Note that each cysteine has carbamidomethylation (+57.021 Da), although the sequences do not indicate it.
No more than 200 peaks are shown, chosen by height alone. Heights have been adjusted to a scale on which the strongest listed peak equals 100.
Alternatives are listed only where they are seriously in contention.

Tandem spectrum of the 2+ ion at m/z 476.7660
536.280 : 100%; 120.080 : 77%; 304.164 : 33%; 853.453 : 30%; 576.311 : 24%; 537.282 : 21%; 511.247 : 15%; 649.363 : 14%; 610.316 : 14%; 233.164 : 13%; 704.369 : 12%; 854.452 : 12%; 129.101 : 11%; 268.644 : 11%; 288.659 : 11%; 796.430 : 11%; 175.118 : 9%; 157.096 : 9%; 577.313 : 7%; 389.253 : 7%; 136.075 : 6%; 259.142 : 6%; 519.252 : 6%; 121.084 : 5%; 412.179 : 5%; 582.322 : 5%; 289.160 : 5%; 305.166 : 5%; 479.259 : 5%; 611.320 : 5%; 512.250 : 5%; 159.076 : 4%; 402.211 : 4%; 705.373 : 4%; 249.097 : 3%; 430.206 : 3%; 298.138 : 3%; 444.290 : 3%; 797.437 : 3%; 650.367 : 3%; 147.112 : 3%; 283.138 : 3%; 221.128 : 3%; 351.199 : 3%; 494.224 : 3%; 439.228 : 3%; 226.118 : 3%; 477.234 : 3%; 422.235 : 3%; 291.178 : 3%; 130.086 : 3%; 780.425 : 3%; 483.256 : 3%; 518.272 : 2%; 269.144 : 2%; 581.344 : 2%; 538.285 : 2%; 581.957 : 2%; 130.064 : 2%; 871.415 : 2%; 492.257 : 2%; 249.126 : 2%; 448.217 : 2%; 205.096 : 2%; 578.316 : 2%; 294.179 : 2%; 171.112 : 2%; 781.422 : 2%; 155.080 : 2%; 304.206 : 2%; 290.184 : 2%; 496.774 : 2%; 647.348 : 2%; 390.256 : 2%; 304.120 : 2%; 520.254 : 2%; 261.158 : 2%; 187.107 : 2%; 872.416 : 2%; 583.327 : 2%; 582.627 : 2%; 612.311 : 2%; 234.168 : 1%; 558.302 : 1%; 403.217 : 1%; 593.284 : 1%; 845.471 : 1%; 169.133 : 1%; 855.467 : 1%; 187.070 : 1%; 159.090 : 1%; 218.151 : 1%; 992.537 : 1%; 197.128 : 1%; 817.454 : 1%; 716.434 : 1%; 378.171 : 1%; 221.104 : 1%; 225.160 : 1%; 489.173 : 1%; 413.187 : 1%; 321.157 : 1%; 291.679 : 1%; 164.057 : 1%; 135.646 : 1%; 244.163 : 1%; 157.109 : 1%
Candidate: VGFIPTYR [98%]
Chemical formula: C46H69N11O11
Calculated mass: 951.5178 Da
Precursor error: -0.4 ppm
Matched intensity: 61%
Cleavages seen: 6 of 7
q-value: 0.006
Protein: Calponin-homology (CH) domain-containing protein (aspm-1, O17666)
Location: 332-339
Species: Caenorhabditis elegans
Assignments:
y4: 536.280
imm(F): 120.080
b3: 304.164
y7: 853.453
y4 iso1: 537.282
y5: 649.363
FI-CO internal: 233.164
y7 iso1: 854.452
a2: 129.101
y4^2: 268.644
y6: 796.430
y1: 175.118
b2: 157.096
imm(Y): 136.075
y4-NH3: 519.252
imm(F) iso1: 121.084
b3 iso1: 305.166
y6 iso1: 797.437
y5 iso1: 650.367
y3: 439.228
y4-H2O: 518.272
y4^2 iso1: 269.144
y4 iso2: 538.285
GF internal: 205.096
y4-NH3 iso1: 520.254
FI internal: 261.158
FI-CO internal iso1: 234.168
y2-NH3: 321.157
y1-H2O: 157.109

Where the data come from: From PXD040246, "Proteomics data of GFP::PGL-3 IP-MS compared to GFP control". organism=Caenorhabditis elegans. The sample: material: embryos; treatment: heat stress (26 °C); extract: GFP-Trap immunoprecipitation. The digesting enzyme was trypsin. Spectra were acquired by HCD fragmentation; the instrument was Orbitrap Exploris 480.